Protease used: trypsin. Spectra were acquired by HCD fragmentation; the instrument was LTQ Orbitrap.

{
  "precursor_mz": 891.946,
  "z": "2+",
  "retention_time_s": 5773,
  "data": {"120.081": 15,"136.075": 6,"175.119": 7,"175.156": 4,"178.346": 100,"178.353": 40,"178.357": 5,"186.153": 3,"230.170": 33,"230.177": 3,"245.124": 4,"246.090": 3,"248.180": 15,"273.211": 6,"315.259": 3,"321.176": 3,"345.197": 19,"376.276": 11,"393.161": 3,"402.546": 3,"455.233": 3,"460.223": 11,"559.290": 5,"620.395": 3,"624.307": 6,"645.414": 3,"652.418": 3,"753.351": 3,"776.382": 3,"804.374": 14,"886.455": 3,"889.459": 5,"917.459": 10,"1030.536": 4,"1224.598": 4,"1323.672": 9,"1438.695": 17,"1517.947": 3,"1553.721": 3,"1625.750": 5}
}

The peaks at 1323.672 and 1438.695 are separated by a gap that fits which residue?
Observed difference: 115.023. Matching residue: aspartate (D). Residue mass: 115.027.

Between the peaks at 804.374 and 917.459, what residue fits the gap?
The match is leucine or isoleucine (L/I): gap 113.085, residue mass 113.084.

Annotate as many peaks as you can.
y1 at 175.119 | y6 at 624.307 | y7 at 753.351 | y11 at 1224.598 | y12 at 1323.672 | y13 at 1438.695 | b1 at 345.197 | b2 at 460.223 | b3 at 559.290 | b5 at 804.374 | b6 at 917.459 | b7 at 1030.536 | y2-NH3 at 245.124 | a5 at 776.382 | a6 at 889.459 | immonium F at 120.081 | tag ion at 230.170

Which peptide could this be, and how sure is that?
(tmt)-N(deam)DVMNLLESAGFSR
Probability: 99%

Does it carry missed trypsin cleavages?
The peptide contains none.

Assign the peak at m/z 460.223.
The signal at m/z 460.223 is annotated b2: the first 2 residues (ND), charge 1+.

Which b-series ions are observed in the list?
b1, b2, b3, b5, b6 and b7.

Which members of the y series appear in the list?
y1, y6, y7, y11, y12 and y13.